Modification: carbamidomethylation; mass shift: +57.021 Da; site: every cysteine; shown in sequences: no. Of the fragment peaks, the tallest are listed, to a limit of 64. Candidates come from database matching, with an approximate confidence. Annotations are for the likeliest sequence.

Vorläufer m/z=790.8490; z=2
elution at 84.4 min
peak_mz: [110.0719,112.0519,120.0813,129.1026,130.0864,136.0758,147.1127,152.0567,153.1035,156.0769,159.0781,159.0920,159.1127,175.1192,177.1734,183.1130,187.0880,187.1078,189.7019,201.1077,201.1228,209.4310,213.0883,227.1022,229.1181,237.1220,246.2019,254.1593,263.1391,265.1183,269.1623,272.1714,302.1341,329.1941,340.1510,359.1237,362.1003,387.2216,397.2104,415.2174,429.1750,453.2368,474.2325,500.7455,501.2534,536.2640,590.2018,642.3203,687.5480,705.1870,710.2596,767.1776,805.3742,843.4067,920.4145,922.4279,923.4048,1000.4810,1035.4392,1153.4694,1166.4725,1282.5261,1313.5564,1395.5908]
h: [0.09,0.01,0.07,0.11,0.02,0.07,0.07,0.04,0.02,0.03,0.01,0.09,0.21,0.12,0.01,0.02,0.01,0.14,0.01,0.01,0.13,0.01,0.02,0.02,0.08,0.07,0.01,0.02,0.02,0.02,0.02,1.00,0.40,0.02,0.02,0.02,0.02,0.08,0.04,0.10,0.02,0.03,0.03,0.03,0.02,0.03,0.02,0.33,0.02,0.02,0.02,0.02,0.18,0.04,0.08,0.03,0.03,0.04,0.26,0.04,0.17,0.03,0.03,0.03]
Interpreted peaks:
y2: 272.1714
b3: 302.1341
y6: 642.3203
y9: 1035.4392
a2: 159.1127
y7: 805.3742
y10: 1166.4725
b2: 187.1078
int. DL-CO: 201.1228
y1: 175.1192
b4: 415.2174
y8: 920.4145
a4: 387.2216
int. DL: 229.1181
imm(Y): 136.0758
b4-H2O: 397.2104
y4: 474.2325
int. MDD: 362.1003
y2-H2O: 254.1593
int. DP: 213.0883
int. AS: 159.0781
Candidates, best first:
  SVDLMDDYPASDPR (very high, 99%)
PTMs: none
Precursor mass error: +0.6 ppm
Species: Homo sapiens
Observed mass: 1579.683 Da

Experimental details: Species sampled: Homo sapiens. Experimental condition: material: peripheral blood mononuclear cell nuclear extract; treatment: none (nuclear proteome); extract: nuclear extract, FASP digest; method: label-free, SAX fractionation; fraction: SAX pH 3. The technique used to fragment the peptides was HCD.